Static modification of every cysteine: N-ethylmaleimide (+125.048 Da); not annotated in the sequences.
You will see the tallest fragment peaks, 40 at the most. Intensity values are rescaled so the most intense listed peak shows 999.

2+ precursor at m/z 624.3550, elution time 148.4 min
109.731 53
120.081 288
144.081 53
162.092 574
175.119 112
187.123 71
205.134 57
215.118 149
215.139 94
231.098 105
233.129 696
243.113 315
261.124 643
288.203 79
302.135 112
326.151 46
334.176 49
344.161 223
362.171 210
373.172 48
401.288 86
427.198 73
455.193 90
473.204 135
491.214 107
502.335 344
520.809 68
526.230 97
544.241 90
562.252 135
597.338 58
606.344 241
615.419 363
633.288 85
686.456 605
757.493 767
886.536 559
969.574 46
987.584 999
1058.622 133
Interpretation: [+42.0106]-FATEAAITILR
Probability: 85%
Modified residues: acetylation on the N-terminus
Share of listed intensity explained: 89%
Bonds covered: 10 of 10
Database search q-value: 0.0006
Protein: T-complex protein 1 subunit alpha (CCT1, P12613)
Position in protein: 519-529
Precursor neutral mass: 1246.695 Da
Interpreted peaks: y1 (175.119) | y2 (288.203) | y3 (401.288) | y4 (502.335) | y5 (615.419) | y6 (686.456) | y7 (757.493) | y8 (886.536) | y9 (987.584) | y10 (1058.622) | b2 (261.124) | b3 (362.171) | b4 (491.214) | b5 (562.252) | b6 (633.288) | y9-H2O (969.574) | y10-H2O++ (520.809) | b2-H2O (243.113) | b3-H2O (344.161) | b4-H2O (473.204) | b5-H2O (544.241) | a1 (162.092) | a2 (233.129) | a3 (334.176) | int IT (215.139) | int TE (231.098) | int ATE (302.135) | int ATEA (373.172) | immonium F (120.081)

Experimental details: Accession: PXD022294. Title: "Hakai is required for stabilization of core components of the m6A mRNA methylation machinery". The specimen is from Drosophila melanogaster. Sample details: strain: S2R+; material: cells; silac mix: Hakai knockdown (heavy) vs lacZ control knockdown (light), forward. Proteins were cut into peptides with trypsin. The fragmentation method was HCD, and the measurements were made on Q Exactive Plus.